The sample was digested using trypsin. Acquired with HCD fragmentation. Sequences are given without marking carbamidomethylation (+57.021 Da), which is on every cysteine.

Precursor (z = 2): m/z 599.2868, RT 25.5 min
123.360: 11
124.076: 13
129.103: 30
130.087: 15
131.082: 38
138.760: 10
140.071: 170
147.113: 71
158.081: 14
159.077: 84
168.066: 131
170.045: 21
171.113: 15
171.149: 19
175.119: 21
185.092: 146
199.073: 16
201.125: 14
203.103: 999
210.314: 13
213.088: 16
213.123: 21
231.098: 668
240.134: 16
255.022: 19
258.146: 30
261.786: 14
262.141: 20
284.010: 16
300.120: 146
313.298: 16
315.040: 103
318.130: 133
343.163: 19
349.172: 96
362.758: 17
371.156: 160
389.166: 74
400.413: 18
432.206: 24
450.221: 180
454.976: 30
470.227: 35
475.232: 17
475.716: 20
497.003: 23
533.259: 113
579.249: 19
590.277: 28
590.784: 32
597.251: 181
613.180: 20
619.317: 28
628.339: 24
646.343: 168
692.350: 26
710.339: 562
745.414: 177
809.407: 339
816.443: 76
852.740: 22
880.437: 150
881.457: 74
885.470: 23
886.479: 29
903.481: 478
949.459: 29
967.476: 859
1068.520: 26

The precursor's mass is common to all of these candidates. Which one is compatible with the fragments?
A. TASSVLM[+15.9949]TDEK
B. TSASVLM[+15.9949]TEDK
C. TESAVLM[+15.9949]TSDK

Chosen: C (TESAVLM[+15.9949]TSDK). Match counts for b and y ions: 1 for A, 2 for B and 12 for C.

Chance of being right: 99%
Peaks accounted for: y1 = 147.113 | y2 = 262.141 | y3 = 349.172 | y4 = 450.221 | y5 = 597.251 | y6 = 710.339 | y7 = 809.407 | y8 = 880.437 | y9 = 967.476 | b2 = 231.098 | b3 = 318.130 | b4 = 389.166 | y1-H2O = 129.103 | y1-NH3 = 130.087 | y4-H2O = 432.206 | y5-CH4SO = 533.259 | y5-H2O = 579.249 | y6-CH4SO = 646.343 | y7-CH4SO = 745.414 | y8-CH4SO = 816.443 | y9-CH4SO = 903.481 | y9-H2O = 949.459 | y9-H2O++ = 475.232 | b2-H2O = 213.088 | b3-H2O = 300.120 | b4-H2O = 371.156 | b5-H2O = 470.227 | a2 = 203.103 | prec-H2O++ = 590.277 | internal SA-CO = 131.082 | internal SA = 159.077 | internal AV = 171.113 | internal SAV-H2O = 240.134 | internal SAV = 258.146 | prec-H2O++ iso1 = 590.784